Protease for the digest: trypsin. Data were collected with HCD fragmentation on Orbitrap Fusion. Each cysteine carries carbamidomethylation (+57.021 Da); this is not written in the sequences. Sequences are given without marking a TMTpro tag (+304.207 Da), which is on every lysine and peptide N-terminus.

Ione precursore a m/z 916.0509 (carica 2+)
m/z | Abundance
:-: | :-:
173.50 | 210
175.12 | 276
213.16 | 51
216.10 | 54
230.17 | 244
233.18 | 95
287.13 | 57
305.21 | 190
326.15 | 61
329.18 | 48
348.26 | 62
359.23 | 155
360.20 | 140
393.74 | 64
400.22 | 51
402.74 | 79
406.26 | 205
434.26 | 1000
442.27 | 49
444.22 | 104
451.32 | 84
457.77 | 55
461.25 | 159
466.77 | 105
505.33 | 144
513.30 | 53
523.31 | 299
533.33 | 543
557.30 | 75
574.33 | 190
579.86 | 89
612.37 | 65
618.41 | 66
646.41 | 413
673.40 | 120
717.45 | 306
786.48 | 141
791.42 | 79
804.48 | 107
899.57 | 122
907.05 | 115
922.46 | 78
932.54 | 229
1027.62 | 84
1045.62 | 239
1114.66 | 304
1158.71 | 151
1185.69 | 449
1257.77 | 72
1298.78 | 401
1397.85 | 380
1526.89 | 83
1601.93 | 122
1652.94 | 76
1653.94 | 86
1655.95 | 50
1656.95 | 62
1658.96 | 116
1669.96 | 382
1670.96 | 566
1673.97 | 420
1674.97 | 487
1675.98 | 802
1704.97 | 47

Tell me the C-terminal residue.
Arginine (R)

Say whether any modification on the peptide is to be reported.
Modifications to report: none.

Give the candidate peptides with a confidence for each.
EVLASQLLVLTGQR
Probability correct: 99%
Competing matches: nothing close

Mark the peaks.
175.12 [y(1)], 213.16 [internal-VL], 216.10 [internal-SQ], 287.13 [internal-ASQ], 305.21 [tag ion], 329.18 [internal-SQL], 360.20 [y(3)], 400.22 [internal-LASQ], 406.26 [a(1)], 434.26 [b(1)], 442.27 [internal-SQLL], 444.22 [y(4)-NH3], 461.25 [y(4)], 505.33 [a(2)], 533.33 [b(2)], 557.30 [y(5)-NH3], 574.33 [y(5)], 618.41 [a(3)], 646.41 [b(3)], 673.40 [y(6)], 717.45 [b(4)], 786.48 [y(7)], 804.48 [b(5)], 899.57 [y(8)], 907.05 [parent-H2O²⁺], 932.54 [b(6)], 1027.62 [y(9)], 1045.62 [b(7)], 1114.66 [y(10)], 1158.71 [b(8)], 1185.69 [y(11)], 1257.77 [b(9)], 1298.78 [y(12)], 1397.85 [y(13)]